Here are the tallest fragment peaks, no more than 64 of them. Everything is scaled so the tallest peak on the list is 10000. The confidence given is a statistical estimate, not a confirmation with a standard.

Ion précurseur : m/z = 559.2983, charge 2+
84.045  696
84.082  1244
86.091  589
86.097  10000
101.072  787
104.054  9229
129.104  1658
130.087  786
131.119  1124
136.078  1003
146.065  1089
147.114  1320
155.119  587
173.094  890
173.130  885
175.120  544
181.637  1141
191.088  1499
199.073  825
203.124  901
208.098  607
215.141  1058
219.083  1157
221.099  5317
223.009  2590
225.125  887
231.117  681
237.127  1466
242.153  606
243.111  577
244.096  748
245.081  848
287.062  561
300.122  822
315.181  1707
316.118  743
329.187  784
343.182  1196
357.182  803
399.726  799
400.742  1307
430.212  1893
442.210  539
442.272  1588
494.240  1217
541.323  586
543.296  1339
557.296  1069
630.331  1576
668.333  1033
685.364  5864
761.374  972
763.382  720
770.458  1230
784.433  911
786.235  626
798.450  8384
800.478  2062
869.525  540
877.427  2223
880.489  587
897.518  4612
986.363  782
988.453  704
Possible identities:
1. KEAIDQIVMA - 0.99
Mods: none | Theoretical neutral mass: 1116.5849 Da | Precursor mass error: -2.5 ppm | Intensity explained: 55%
What each peak is:
Imm-E-H2O	84.045
Imm-K-NH3	84.082
Imm-L/I	86.097
Imm-Q	101.072
Imm-M	104.054
y2+	221.099
QI internal	242.153
DQ internal	244.096
b3+	329.187
b6++	343.182
IDQ internal	357.182
b7++	399.726
b4+	442.272
b5+	557.296
b6-NH3+	668.333
b6+	685.364
a7+	770.458
b7+	798.450
a8+	869.525
b8-NH3+	880.489
b8+	897.518

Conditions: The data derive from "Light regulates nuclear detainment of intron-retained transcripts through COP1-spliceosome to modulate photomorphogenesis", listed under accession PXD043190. Sampled organism(s): Arabidopsis thaliana. The sample: genotype: DCS2 overexpression (YFP tag); treatment: immunoprecipitation bait DCS2 (YFP tag). Digestion enzyme: trypsin. How were the spectra acquired? On Orbitrap Fusion, using HCD.